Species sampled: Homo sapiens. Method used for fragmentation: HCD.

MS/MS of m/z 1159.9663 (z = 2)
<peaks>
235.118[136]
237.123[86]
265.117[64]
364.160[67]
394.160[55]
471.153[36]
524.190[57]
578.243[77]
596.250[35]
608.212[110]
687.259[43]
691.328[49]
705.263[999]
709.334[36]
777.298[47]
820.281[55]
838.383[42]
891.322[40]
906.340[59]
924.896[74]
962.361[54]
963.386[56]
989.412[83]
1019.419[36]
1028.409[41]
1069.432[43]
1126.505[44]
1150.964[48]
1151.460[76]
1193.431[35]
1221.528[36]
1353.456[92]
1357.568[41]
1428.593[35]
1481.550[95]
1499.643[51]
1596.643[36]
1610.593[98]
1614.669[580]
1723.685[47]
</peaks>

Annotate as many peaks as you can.
235.118: internal-PH | 237.123: a_2 | 265.117: b_2 | 364.160: internal-PHE | 394.160: b_3 | 471.153: y_3 | 524.190: internal-PHEC[+57.0215] | 578.243: b_5-H2O | 596.250: b_5 | 608.212: y_4 | 687.259: y_5-H2O | 691.328: b_6-H2O | 705.263: y_5 | 709.334: b_6 | 820.281: y_6 | 838.383: b_7 | 891.322: y_7 | 924.896: b_16^2 | 962.361: y_8 | 963.386: y_16^2 | 989.412: b_17^2 | 1069.432: b_18^2 | 1126.505: b_9 | 1150.964: precursor-H2O^2 | 1151.460: precursor-NH3^2 | 1193.431: y_10 | 1353.456: y_11 | 1357.568: b_11 | 1428.593: b_12 | 1481.550: y_12 | 1499.643: b_13 | 1596.643: b_14-H2O | 1610.593: y_13 | 1614.669: b_14 | 1723.685: y_14

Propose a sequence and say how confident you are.
TYETTLEKC[+57.0215]C[+57.0215]AAADPHEC[+57.0215]Y, probability 0.99

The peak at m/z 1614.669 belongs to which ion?
m/z 1614.669 is b_14: the first 14 residues (TYETTLEKCCAAAD), charge 1+.

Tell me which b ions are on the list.
b2, b3, b5, b6, b7, b9, b11, b12, b13, b14, b16, b17 and b18.

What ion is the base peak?
The peak at m/z 705.263 comes from y_5, that is, the last 5 residues (PHECY), charge 1+.